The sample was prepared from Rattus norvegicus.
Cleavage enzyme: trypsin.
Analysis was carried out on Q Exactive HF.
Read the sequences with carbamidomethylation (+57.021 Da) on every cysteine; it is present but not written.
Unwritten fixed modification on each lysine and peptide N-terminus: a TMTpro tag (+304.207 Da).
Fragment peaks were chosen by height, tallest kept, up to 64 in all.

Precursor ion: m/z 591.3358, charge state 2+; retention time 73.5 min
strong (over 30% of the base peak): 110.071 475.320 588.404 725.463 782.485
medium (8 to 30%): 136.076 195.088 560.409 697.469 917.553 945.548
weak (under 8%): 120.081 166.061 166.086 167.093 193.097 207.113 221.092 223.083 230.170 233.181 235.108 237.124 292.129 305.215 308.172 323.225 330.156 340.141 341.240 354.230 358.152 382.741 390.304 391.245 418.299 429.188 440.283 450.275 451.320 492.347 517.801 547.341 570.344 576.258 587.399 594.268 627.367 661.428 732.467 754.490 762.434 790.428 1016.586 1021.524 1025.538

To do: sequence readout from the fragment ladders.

From precursor m/z 591.3358 and charge 2+, the neutral mass comes to 1180.657 Da.

y series, C-terminal residue first, counted from water plus a proton (19.018):
y1 166.086: +147.068 = F
y2 237.124: +71.038 = A
y? 594.268: +357.144 = an open gap
Difference between MH+ and the last y ion: 587.40 = an open gap

b ladder, read from the N-terminal end, beginning with a proton (1.007):
b1 418.299: +417.292 = L/I with the terminal +304.21
b2 475.320: +57.021 = G
b3 588.404: +113.084 = L/I
b4 725.463: +137.059 = H
b5 782.485: +57.022 = G
b6 945.548: +163.063 = Y
b7 1016.586: +71.038 = A
From the final b ion to the full peptide (MH+, water subtracted): 147.07 = F

Peptide match LGIHGYAF; calc. mass 1180.657 Da. Caveat: nothing in these steps tells L from I.

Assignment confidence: 99%
Peak identities:
immonium H: 110.07
immonium F: 120.08
immonium Y: 136.08
y(1): 166.09
internal HG-CO: 167.09
internal GY-CO: 193.10
internal HG: 195.09
internal YA-CO: 207.11
internal GY: 221.09
internal YA: 235.11
y(2): 237.12
internal GYA: 292.13
cleaved tag: 305.22
internal GIH: 308.17
b(4)-H2O^2+: 354.23
internal HGY: 358.15
b(5)-H2O^2+: 382.74
a(1): 390.30
b(1): 418.30
internal HGYA: 429.19
b(2): 475.32
a(3): 560.41
b(3): 588.40
y(5): 594.27
a(4): 697.47
b(4): 725.46
a(5): 754.49
b(5): 782.49
a(6): 917.55
b(6): 945.55
b(7): 1016.59